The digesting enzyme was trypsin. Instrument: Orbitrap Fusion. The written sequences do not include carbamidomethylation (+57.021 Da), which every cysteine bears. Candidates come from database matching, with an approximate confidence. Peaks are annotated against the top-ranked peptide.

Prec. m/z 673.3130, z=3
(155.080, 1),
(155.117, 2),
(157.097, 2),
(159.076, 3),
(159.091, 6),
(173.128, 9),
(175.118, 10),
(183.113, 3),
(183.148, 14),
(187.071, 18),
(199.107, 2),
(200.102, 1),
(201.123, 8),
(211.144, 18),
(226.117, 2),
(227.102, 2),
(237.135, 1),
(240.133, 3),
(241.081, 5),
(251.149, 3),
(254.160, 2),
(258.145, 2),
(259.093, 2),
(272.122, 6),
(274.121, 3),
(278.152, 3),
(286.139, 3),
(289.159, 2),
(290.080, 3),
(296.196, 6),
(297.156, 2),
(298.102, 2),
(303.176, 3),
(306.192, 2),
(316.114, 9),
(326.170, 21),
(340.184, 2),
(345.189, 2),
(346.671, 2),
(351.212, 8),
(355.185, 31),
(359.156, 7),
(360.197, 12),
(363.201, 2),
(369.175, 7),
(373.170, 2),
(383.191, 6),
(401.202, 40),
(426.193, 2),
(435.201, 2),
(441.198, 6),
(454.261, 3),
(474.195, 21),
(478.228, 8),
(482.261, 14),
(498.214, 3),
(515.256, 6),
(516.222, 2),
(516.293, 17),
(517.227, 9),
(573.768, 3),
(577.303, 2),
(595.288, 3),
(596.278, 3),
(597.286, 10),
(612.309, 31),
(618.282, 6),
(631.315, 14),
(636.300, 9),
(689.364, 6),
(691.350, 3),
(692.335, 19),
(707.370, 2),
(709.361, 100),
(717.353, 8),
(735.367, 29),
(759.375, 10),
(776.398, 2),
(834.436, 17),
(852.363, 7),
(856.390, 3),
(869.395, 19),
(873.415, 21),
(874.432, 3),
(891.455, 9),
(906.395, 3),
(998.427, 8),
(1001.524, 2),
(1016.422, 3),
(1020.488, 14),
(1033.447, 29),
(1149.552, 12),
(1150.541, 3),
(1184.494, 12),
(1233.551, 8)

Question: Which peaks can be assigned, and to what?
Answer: {"y6": 709.36, "y6^2+": 355.19, "y5": 612.31, "b7": 735.37, "y6-17": 692.34, "y7": 869.40, "GE internal": 187.07, "b8": 834.44, "b10": 1020.49, "y10": 1184.49, "b11": 1149.55, "b9": 891.46, "GEE internal": 316.11, "b6": 636.30, "b7-18": 717.35, "PPR internal": 351.21, "y8": 998.43, "b4": 478.23, "y3": 359.16, "y7-17": 852.36, "y4": 515.26, "b6-18": 618.28, "EE-18 internal": 241.08, "EC internal": 290.08, "y5-17": 595.29, "GT internal": 159.08, "GTV-18 internal": 240.13, "VGE internal": 286.14, "y6-18": 691.35, "b9-17": 874.43, "b2-17": 183.11, "GEE-18 internal": 298.10, "a7": 707.37, "PE internal": 227.10, "DGTV internal": 373.17, "b3": 363.20, "VG internal": 157.10, "EE internal": 259.09, "y7-18^2+": 426.19, "y6-17^2+": 346.67, "PR internal": 254.16, "y7^2+": 435.20, "b3-18": 345.19, "PE-28 internal": 199.11, "GTV internal": 258.15}

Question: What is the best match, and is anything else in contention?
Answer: KAYDGTVVGEECPPRPEN, 0.99
Another precursor seems to contribute: ISICNQDGVGGAR (2+, m/z 673.83): y1 175.12, b2 201.12, y3 303.18, y4 360.20, y7 631.32, y8 759.38, y9 873.42, y10 1033.45